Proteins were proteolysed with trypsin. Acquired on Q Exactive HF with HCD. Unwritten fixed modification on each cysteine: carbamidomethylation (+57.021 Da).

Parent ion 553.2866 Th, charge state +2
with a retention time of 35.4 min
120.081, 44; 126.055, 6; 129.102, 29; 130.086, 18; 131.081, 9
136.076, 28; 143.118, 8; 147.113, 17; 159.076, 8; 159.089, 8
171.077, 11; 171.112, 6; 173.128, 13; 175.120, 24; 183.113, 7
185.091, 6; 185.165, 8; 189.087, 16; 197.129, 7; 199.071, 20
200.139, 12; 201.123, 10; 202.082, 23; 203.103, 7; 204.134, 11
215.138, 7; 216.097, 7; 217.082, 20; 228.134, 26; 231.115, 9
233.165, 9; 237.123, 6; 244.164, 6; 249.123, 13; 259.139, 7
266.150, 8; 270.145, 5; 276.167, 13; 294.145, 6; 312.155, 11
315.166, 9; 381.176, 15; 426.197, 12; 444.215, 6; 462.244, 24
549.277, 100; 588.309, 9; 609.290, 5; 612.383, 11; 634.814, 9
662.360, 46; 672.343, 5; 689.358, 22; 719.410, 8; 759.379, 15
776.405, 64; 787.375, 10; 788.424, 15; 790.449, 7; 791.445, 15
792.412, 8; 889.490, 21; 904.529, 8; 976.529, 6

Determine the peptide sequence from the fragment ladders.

The precursor, m/z 553.2866 with charge state 2+, has neutral mass 1104.559 Da.

Stepping through the y ions from the C-terminus, beginning from water plus a proton (19.018):
y1 175.120: +156.102 = R
y2 276.167: +101.047 = T
y3 462.244: +186.077 = W
y4 549.277: +87.033 = S
y5 662.360: +113.083 = L/I
y6 776.405: +114.045 = N
y7 889.490: +113.085 = L/I
y8 976.529: +87.039 = S
Intact peptide (MH+) less the final y ion: 129.04 = E

Reading from the N-terminal end, the b series starts at a proton (1.007):
b2 217.082: +216.075 = perhaps D + T, or E + S (order unknown)
b4 444.215: +227.133 = perhaps A + R, or L/I + N, or Q + V (order unknown)

Match = ESLNISWTR, mass (calc.) = 1104.556 Da. The steps do not tell L from I, so the letters chosen there are not shown by the ladders.

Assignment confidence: confident, 99%
Peak identities:
m/z 175.120: y1
m/z 276.167: y2
m/z 462.244: y3
m/z 549.277: y4
m/z 662.360: y5
m/z 776.405: y6
m/z 889.490: y7
m/z 976.529: y8
m/z 217.082: b2
m/z 444.215: b4
m/z 259.139: y2-NH3
m/z 759.379: y6-NH3
m/z 199.071: b2-H2O
m/z 312.155: b3-H2O
m/z 426.197: b4-H2O
m/z 189.087: a2
m/z 173.128: int(SL-CO)
m/z 183.113: int(SL-H2O)
m/z 200.139: int(LN-CO)
m/z 201.123: int(SL)
m/z 228.134: int(LN)
m/z 315.166: int(SLN)
m/z 159.089: imm(W)